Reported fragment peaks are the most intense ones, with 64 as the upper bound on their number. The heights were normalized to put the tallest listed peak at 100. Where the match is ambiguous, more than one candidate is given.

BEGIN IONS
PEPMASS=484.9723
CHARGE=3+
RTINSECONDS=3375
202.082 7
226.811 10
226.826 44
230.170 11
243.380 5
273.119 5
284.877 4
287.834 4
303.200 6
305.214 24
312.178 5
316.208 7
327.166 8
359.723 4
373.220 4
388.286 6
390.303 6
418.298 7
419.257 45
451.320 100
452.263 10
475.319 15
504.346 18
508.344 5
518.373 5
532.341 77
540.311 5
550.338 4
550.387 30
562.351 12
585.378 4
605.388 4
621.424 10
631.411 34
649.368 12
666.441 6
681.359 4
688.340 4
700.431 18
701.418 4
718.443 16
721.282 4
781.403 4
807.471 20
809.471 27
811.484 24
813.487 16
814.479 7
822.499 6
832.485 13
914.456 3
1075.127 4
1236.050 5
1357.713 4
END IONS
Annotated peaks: y1 (451.320), y2 (550.387), y3 (621.424), y5 (822.499), b1 (419.257), b2 (532.341), b3 (631.411), b4 (718.443), b5 (832.485), y4-17^2+ (359.723), b4-18 (700.431), b4-17 (701.418), b5-18 (814.479), a2 (504.346), SN internal (202.082), SNA internal (273.119), whole tag (305.214)
Peptide matches:
#1 [TMTpro]-NLVSNAVK[TMTpro] [99%]
Modifications: a TMTpro tag on the N-terminus and a TMTpro tag on K8; Monoisotopic mass: 1451.8957 Da; Share of listed intensity explained: 56%; Cleavages seen: 7 of 7; Protein: histidine kinase (phoR, Q6MP47); Protein positions: 375-382; Precursor neutral mass: 1451.895 Da; Order not shown by the fragments: none

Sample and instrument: The sample was taken from Bdellovibrio bacteriovorus HD100. Protease for the digest: trypsin. Analysis was carried out on Orbitrap Fusion Lumos.